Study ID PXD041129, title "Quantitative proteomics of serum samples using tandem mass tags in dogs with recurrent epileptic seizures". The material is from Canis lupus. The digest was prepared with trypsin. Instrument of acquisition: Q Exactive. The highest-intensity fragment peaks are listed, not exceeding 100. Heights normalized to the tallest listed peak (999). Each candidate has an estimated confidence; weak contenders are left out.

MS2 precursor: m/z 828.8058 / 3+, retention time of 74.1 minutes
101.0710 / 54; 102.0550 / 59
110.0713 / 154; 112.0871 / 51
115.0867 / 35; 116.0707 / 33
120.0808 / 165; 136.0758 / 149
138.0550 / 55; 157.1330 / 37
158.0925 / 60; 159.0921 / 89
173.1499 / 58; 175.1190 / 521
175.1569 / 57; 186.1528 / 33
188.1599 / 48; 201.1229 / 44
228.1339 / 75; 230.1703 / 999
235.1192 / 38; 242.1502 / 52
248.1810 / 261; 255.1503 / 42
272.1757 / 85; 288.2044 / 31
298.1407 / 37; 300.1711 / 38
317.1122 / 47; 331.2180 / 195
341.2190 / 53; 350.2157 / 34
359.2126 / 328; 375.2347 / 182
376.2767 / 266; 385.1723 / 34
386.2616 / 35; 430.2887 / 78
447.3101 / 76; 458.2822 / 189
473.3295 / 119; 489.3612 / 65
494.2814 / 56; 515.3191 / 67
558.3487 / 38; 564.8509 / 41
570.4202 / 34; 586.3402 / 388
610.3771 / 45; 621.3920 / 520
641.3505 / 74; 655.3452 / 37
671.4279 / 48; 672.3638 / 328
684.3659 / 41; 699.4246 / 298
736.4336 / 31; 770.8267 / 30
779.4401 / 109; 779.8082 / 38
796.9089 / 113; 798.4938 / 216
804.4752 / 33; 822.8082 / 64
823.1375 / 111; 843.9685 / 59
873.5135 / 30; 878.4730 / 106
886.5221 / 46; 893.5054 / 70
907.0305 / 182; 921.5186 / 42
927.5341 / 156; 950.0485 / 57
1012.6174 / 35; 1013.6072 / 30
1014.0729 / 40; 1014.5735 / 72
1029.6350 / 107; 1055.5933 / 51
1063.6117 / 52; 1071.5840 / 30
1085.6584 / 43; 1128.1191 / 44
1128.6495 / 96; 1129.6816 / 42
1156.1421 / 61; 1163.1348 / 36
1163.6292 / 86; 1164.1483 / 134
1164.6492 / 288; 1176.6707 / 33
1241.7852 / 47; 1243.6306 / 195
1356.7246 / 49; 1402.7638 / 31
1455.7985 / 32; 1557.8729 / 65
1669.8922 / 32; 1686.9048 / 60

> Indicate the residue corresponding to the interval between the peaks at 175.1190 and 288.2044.
gap=113.0854; residue=leucine or isoleucine (L/I); residue mass=113.0841

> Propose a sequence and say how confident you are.
[+229.1629]-EVQLVETEGDLVK[+229.1629]PGGSLR, secure, 99%

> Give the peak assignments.
immonium Q: 101.0710
immonium E: 102.0550
immonium R-NH3: 112.0871
y1-NH3: 158.0925
y1: 175.1190
whole tag: 230.1703
y2: 288.2044
a1: 331.2180
internal VQL: 341.2190
b1: 359.2126
y3: 375.2347
a2: 430.2887
b2: 458.2822
a3: 558.3487
internal LVK[+229.1629]: 570.4202
b3: 586.3402
a4: 671.4279
b4: 699.4246
y13++: 779.4401
b5: 798.4938
prec-H2O+++: 822.8082
prec-NH3+++: 823.1375
y14++: 843.9685
y15++: 893.5054
b6: 927.5341
b13++: 950.0485
y17++: 1014.0729
y17++ isotope: 1014.5735
b16++: 1055.5933
y18++: 1063.6117
y13: 1557.8729
y14-NH3: 1669.8922
y14: 1686.9048

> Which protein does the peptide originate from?
Ig-like domain-containing protein (A0A8P0SSP8), residues 15 to 33; number of other genes with the same peptide: 1.

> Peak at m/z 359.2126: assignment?
m/z 359.2126 is labelled b1, which refers to the first residue (E), charge 1+.

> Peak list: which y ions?
y1, y2, y3, y13, y14, y15, y17 and y18.